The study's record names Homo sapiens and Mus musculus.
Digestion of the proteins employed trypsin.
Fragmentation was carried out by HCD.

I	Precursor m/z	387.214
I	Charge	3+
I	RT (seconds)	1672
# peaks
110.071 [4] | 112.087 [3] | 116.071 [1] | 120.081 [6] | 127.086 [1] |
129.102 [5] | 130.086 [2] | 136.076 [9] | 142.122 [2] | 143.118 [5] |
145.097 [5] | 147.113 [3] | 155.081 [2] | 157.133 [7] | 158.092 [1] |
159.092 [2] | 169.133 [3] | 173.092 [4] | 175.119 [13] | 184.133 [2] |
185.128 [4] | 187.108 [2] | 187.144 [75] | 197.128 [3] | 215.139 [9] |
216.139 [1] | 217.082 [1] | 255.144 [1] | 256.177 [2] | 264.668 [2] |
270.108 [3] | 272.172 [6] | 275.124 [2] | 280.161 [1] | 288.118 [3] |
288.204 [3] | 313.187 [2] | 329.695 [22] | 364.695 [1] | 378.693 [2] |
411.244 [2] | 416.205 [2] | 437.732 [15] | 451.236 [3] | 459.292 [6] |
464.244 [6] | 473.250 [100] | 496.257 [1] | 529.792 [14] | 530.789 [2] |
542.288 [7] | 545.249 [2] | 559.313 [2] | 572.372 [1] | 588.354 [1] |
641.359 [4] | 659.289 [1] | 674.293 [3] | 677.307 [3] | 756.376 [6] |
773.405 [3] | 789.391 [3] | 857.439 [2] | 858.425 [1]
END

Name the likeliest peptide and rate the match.
TLATDVMRPR
Estimated probability: 0.99
Could also be: -

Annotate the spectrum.
  112.087 imm(R-NH3)
  145.097 int. AT-CO
  155.081 int. AT-H2O
  157.133 int. LA-CO
  158.092 y1-NH3
  173.092 int. AT
  175.119 y1
  185.128 int. LA
  187.144 a2
  197.128 b2-H2O
  215.139 b2
  217.082 int. TD
  255.144 y2-NH3
  270.108 int. ATD-H2O
  272.172 y2
  280.161 y4++
  288.118 int. ATD
  329.695 y5++
  378.693 y6-NH3++
  411.244 y3-NH3
  437.732 y7++
  464.244 y8-H2O++
  473.250 y8++
  529.792 y9++
  542.288 y4-NH3
  559.313 y4
  641.359 y5-NH3
  756.376 y6-NH3
  773.405 y6

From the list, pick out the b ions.
b2.

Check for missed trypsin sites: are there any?
No site was missed.